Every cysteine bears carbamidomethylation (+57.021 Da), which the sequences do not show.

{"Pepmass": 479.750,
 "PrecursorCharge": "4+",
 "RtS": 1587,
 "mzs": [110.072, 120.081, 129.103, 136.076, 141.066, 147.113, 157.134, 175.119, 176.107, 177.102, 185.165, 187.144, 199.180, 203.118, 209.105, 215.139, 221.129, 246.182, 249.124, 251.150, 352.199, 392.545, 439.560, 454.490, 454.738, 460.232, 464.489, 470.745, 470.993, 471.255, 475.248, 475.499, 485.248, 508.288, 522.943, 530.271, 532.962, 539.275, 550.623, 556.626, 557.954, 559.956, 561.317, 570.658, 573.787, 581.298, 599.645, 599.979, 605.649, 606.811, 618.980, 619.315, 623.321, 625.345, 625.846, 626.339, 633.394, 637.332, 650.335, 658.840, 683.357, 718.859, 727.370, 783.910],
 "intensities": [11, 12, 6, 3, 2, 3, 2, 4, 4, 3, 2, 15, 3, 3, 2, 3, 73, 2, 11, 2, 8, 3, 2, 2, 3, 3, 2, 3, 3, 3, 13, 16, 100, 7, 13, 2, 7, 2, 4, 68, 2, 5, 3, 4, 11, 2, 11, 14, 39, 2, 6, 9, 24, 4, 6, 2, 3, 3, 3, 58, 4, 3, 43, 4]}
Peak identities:
| m/z | ion |
|---|---|
| 175.119 | y1+ |
| 508.288 | y4+ |
| 637.332 | y5+ |
| 530.271 | y8++ |
| 573.787 | y9++ |
| 623.321 | y10++ |
| 658.840 | y11++ |
| 439.560 | y11+++ |
| 727.370 | y12++ |
| 485.248 | y12+++ |
| 783.910 | y13++ |
| 522.943 | y13+++ |
| 556.626 | y14+++ |
| 605.649 | y15+++ |
| 454.490 | y15++++ |
| 249.124 | b2+ |
| 581.298 | b15+++ |
| 619.315 | y5-H2O+ |
| 718.859 | y12-NH3++ |
| 221.129 | a2+ |
| 475.248 | p-H2O++++ |
| 475.499 | p-NH3++++ |
| 187.144 | TI-CO internal |
| 209.105 | HA internal |
| 215.139 | TI internal |
| 251.150 | IH internal |
| 352.199 | TIH internal |
| 110.072 | H immonium |
| 120.081 | F immonium |
| 136.076 | Y immonium |
| 454.738 | y15++++ isotope |
Sequence: TFTIHAVSREHEGLYR (secure, 99%)
Molecular formula: C85H130N26O25; Stretches of unproven order: R9-H11, G13-Y15

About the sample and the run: Sample details: run type: standard. MS/MS fragmentation: HCD. Origin: chemical peptide synthesis.